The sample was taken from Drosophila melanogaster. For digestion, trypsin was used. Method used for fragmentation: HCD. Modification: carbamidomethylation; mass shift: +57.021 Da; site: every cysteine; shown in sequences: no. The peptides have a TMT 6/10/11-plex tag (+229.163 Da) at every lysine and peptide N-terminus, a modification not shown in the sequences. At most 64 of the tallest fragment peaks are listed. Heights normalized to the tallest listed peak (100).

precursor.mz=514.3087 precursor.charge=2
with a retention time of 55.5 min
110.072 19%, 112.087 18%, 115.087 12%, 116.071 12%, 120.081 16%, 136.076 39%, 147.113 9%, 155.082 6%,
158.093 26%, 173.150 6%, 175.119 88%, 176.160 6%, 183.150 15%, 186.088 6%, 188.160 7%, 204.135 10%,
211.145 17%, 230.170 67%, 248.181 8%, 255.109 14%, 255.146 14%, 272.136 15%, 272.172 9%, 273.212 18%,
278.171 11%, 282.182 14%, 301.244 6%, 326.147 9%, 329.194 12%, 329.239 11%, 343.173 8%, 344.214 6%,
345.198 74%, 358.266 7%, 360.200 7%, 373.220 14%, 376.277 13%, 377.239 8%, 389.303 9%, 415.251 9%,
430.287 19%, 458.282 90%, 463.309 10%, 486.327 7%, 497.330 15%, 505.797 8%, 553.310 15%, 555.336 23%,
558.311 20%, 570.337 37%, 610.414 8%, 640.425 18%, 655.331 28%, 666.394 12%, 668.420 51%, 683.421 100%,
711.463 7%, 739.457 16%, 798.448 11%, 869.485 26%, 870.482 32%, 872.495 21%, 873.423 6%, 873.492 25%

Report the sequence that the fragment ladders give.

At charge 2+, a precursor m/z of 514.3087 gives a neutral mass of 1026.603 Da.

The y ladder begins at 19.018 (water plus a proton) and is read from the C-terminus:
y1 175.119: +156.101 = R
y3 360.200: +185.081 = a gap, perhaps A + N, or G + Q
y5 570.337: +210.137 = a gap, perhaps L/I + P
y6 683.421: +113.084 = L/I
Delta (MH+ - last y): 344.19 = D with the terminal +229.16

b ladder from the N-terminus, baseline proton = 1.007:
b1 345.198: +344.191 = D with the terminal +229.16
b2 458.282: +113.084 = L/I
b3 555.336: +97.054 = P
b4 668.420: +113.084 = L/I
b5 739.457: +71.037 = A
Last b ion to whole peptide (MH+, less water): 270.14 = a gap, perhaps N + R

b 739.457 plus y 175.119 differs from the neutral mass plus two protons by 114.04 = N

DLPLANR is the matched peptide, and its calculated mass is 1026.602 Da. Telling L from I takes more than these masses.

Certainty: almost certain
What each peak is:
* 112.087 = imm R-NH3
* 158.093 = y1-NH3
* 175.119 = y1
* 183.150 = LP-CO internal
* 186.088 = AN internal
* 211.145 = LP internal
* 230.170 = whole tag
* 272.136 = y2-NH3
* 282.182 = PLA internal
* 343.173 = y3-NH3
* 345.198 = b1
* 360.200 = y3
* 430.287 = a2
* 458.282 = b2
* 505.797 = p-NH3++
* 553.310 = y5-NH3
* 555.336 = b3
* 570.337 = y5
* 640.425 = a4
* 666.394 = y6-NH3
* 668.420 = b4
* 683.421 = y6
* 711.463 = a5
* 739.457 = b5